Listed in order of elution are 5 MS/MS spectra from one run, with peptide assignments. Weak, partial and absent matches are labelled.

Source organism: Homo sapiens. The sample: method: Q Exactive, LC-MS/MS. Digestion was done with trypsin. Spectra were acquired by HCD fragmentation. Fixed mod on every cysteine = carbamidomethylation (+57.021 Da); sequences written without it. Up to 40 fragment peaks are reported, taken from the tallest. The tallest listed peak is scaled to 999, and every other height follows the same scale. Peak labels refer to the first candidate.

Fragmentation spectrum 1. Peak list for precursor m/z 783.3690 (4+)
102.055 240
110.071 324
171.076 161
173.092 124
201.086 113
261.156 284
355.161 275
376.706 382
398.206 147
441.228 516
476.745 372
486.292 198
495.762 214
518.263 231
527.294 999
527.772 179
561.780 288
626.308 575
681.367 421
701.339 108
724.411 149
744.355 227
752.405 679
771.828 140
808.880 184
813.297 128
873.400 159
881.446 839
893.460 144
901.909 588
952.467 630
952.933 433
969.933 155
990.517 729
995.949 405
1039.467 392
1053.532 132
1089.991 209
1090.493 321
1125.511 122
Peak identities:
- 102.055: imm(E)
- 110.071: imm(H)
- 173.092: internal AT
- 201.086: internal AE
- 261.156: y_2
- 355.161: internal AEPG
- 376.706: b_8++
- 441.228: b_9++
- 476.745: b_10++
- 495.762: y_9++
- 518.263: b_11-H2O++
- 527.294: b_5
- 561.780: b_12-H2O++
- 626.308: y_5
- 681.367: b_7
- 724.411: a_8
- 744.355: y_14++
- 752.405: b_8
- 808.880: y_15++
- 873.400: y_16++
- 881.446: b_9
- 893.460: y_8
- 901.909: y_17++
- 990.517: y_9
- 995.949: y_19++
- 1039.467: y_20++
- 1053.532: b_11
- 1089.991: y_21++
- 1090.493: y_21++ isotope
- 1125.511: y_22++
Rank 1: ARVAEPGAEATSSTGEESGSEHPPAVPMHNK, probability 99%
Formula: C129H204N40O49S
Matched intensity: 82%

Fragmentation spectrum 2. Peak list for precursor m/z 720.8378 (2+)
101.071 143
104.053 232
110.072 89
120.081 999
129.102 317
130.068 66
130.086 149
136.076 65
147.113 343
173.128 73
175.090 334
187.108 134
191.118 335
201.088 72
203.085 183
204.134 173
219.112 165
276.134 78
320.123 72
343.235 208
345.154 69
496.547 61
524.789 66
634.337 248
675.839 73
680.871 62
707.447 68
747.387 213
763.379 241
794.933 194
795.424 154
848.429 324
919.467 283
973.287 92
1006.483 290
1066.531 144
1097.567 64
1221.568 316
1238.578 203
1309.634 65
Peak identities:
- 104.053: imm(M)
- 120.081: imm(F)
- 129.102: y_1-H2O
- 130.086: y_1-NH3
- 147.113: y_1
- 175.090: a_2
- 187.108: y_2-NH3
- 191.118: internal FA-CO
- 203.085: b_2
- 204.134: y_2
- 219.112: internal FA
- 276.134: internal GFA
- 320.123: internal N[Deamidated]GF
- 747.387: y_7
- 848.429: y_8
- 919.467: y_9
- 1066.531: y_10
- 1221.568: y_12-NH3
- 1238.578: y_12
- 1309.634: y_13
Rank 1: MAN[Deamidated]GFATTEELAGK, probability 99%
Formula: C61H97N15O23S
Matched intensity: 68%

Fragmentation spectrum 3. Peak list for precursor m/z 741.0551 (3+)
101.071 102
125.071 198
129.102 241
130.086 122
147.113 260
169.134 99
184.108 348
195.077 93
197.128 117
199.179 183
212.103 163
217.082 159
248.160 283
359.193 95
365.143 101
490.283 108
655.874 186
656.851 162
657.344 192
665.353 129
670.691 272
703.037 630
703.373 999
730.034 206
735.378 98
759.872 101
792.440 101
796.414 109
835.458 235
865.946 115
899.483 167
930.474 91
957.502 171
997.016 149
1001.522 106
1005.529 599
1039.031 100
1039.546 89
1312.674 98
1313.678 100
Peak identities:
- 101.071: imm(Q)
- 129.102: y_1-H2O
- 130.086: y_1-NH3
- 147.113: y_1
- 184.108: a_2
- 195.077: b_2-NH3
- 212.103: b_2
- 248.160: y_2
- 359.193: y_3-H2O
- 490.283: y_4
- 670.691: y_18+++
- 703.037: y_19+++
- 703.373: y_19+++ isotope
- 735.378: parent-NH3+++
- 835.458: y_15++
- 899.483: y_16++
- 997.016: y_18-NH3++
- 1005.529: y_18++
Rank 1: NPPN[Deamidated]QSSNERPPSLLVIETK, probability 80%

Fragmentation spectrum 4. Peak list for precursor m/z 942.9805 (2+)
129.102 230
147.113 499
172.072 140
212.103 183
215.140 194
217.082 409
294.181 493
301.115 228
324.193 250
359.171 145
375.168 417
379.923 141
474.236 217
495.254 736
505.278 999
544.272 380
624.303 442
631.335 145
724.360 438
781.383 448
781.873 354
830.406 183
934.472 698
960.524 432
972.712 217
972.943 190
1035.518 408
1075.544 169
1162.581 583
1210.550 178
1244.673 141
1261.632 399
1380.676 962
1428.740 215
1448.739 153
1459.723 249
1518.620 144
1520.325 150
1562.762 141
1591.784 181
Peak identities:
- 129.102: y_1-H2O
- 147.113: y_1
- 172.072: internal NG
- 212.103: internal PN
- 294.181: y_2
- 301.115: internal NGE
- 324.193: b_3
- 359.171: internal PNF
- 495.254: b_5
- 505.278: y_4
- 624.303: b_6
- 631.335: y_11++
- 724.360: y_13++
- 781.383: y_14++
- 934.472: parent-NH3++
- 960.524: y_8
- 1075.544: y_9
- 1162.581: y_10
- 1210.550: b_11
- 1261.632: y_11
- 1380.676: b_13
- 1459.723: b_14-H2O
- 1591.784: b_15
Rank 1: [Gln->pyro-Glu]-QLVNGEVSDERVAPNFK, probability 99%
Formula: C82H129N23O28
Matched intensity: 69%

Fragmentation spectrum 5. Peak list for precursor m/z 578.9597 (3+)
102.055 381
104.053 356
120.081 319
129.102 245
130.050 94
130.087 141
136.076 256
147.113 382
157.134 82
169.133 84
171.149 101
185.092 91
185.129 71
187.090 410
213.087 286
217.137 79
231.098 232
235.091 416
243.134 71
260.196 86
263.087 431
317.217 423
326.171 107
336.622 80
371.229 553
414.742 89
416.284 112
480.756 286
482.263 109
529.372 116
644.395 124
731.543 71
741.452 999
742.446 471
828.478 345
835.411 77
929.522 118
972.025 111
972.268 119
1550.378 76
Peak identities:
- 102.055: imm(E)
- 104.053: imm(M)
- 129.102: y_1-H2O
- 130.087: y_1-NH3
- 147.113: y_1
- 157.134: internal LA-CO
- 185.092: internal SP
- 185.129: internal LA
- 213.087: internal PD
- 231.098: internal TE
- 235.091: a_2
- 260.196: y_2
- 263.087: b_2
- 317.217: y_3
- 326.171: internal PDL
- 371.229: y_7++
- 414.742: y_8++
- 416.284: y_4
- 482.263: internal PDLVG
- 529.372: y_5
- 644.395: y_6
- 741.452: y_7
- 828.478: y_8
- 929.522: y_9
Rank 1: MMLATEETSPDLVGIK, probability 99%
Formula: C74H127N17O26S2
Matched intensity: 70%